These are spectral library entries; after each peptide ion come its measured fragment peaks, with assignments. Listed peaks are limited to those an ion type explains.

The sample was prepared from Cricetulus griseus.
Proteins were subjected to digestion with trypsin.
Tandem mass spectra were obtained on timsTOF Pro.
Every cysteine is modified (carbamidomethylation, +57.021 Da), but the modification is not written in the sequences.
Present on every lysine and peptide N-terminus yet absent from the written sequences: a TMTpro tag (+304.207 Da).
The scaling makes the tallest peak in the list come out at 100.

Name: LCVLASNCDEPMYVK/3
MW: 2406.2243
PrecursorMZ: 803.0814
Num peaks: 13
136.077 77 imm Y
418.301 22 b1
451.324 55 y1
550.390 74 y2
578.325 16 b2
713.445 100 y3
790.476 83 b4
844.491 42 y4
861.518 90 b5
941.544 90 y5
948.555 16 b6
1337.664 16 b9
1466.700 12 b10
Assignment confidence: confident

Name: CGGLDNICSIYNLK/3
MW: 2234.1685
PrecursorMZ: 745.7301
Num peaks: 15
136.077 49 imm Y
451.318 38 y1
522.269 7 b2
564.402 22 y2
579.286 48 b3
661.426 6 y3-NH3
678.448 41 y3
692.370 33 b4
807.400 46 b5
824.486 8 y4-NH3
841.509 51 y4
921.441 100 b6
1006.525 7 a7
1034.528 30 b7
1041.631 11 y6
Assignment confidence: confident

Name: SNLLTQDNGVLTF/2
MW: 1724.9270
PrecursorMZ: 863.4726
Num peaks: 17
362.207 4 y3-H2O
392.248 5 b1
415.158 3 internal-QDNG
506.288 4 b2
619.370 24 b3
732.455 51 b4
815.490 6 b5-H2O
833.502 24 b5
854.958 4 prec-NH3^2+
961.561 7 b6
1058.568 4 b7-H2O
1076.585 5 b7
1190.631 3 b8
1247.651 100 b9
1328.719 6 b10-H2O
1346.722 7 b10
1543.826 4 b12-NH3
Assignment confidence: confident

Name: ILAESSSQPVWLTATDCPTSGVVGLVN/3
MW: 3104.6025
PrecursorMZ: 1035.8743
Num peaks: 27
143.118 23 internal-GL-CO
159.093 99 imm W
169.133 64 internal-PV-CO
171.112 29 internal-GL
197.130 22 internal-PV
232.129 13 y2
383.208 10 internal-PVW
501.310 10 y5
541.299 9 internal-PTSGVV
597.337 7 internal-PVWLT
602.420 13 b3
731.457 15 b4
818.491 10 b5
905.540 23 b6
974.553 20 b7-H2O
992.558 11 b7
1092.619 10 a8
1102.602 41 b8-H2O
1120.616 100 b8
1217.668 27 b9
1316.725 66 b10
1502.822 98 b11
1615.898 51 b12
1716.942 41 b13
1769.974 38 b14-H2O
1889.037 9 b15
2488.244 10 b21-H2O
Assignment confidence: confident